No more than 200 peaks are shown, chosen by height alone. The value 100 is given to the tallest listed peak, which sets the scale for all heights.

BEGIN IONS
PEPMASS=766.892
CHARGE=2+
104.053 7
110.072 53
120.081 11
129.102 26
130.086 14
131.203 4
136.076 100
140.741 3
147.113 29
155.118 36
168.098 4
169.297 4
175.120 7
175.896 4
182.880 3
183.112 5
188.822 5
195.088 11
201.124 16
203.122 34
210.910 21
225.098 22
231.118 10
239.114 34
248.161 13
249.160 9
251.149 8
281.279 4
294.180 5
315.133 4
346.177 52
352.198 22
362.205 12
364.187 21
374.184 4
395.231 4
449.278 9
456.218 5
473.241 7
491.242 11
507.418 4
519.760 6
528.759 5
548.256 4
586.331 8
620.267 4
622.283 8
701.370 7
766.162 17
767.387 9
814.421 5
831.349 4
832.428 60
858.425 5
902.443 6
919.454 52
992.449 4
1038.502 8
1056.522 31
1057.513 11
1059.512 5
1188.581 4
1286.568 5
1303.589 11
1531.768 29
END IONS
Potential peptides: {"LSYIHSPLMENTK": "99%"}
Elemental formula: C68H109N17O21S; Backbone bonds with an ion: 10 of 12; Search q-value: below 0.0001; Neutral mass: 1531.769 Da; Order not shown by the fragments: L1-S2, P7-L8
Peak assignments: 104.053 Imm-M, 110.072 Imm-H, 129.102 y1-H2O, 130.086 y1-NH3, 136.076 Imm-Y, 147.113 y1, 183.112 b2-H2O, 201.124 b2, 225.098 internal-HS, 248.161 y2, 251.149 internal-IH, 346.177 b3-H2O, 362.205 y3, 364.187 b3, 473.241 y4-H2O, 491.242 y4, 519.760 y9-H2O²⁺, 528.759 y9²⁺, 622.283 y5, 701.370 b6, 814.421 y7-H2O, 832.428 y7, 902.443 y8-NH3, 919.454 y8, 1038.502 y9-H2O, 1056.522 y9

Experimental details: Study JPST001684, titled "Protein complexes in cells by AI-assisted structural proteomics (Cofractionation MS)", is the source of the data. The sample derives from Bacillus subtilis subsp. subtilis str. 168. Experimental condition: strain: 168. The proteins underwent trypsin digestion. Measured on Q Exactive.